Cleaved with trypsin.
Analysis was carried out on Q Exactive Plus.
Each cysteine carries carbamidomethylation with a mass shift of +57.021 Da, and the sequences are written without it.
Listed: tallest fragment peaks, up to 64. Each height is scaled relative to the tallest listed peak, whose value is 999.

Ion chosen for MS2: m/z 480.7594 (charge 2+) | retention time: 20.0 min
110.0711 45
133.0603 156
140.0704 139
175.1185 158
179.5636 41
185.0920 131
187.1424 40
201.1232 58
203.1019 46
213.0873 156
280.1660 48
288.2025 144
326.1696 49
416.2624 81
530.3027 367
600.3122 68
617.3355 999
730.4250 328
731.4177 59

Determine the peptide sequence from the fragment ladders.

The precursor sits at m/z 480.7594 with charge 2+, so the neutral mass is 959.504 Da.

Reading the y ions from the C-terminus, with water plus a proton (19.018) as the start:
y1 175.1185: +156.1007 = R
y2 288.2025: +113.0840 = L/I
y3 416.2624: +128.0599 = Q
y4 530.3027: +114.0403 = N
y5 617.3355: +87.0328 = S
y6 730.4250: +113.0895 = L/I
From: last y ion; to: whole peptide (MH+); difference: 230.09 = a gap that could be E + T

That gives <230.09>LSNQLR; these steps do not settle the rest. Leu and Ile weigh the same, so both are written L.

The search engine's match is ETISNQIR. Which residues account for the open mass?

ET accounts for the 230.09 gap (calc. 230.090).
Total: 959.504 Da calculated, 959.504 Da from the precursor.

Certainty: near certain, 99%
Fragment matches: y_1 175.1185, y_2 288.2025, y_3 416.2624, y_4 530.3027, y_5 617.3355, y_6 730.4250, y_5-NH3 600.3122, b_2-H2O 213.0873, b_3-H2O 326.1696, a_2 203.1019, internal-IS 201.1232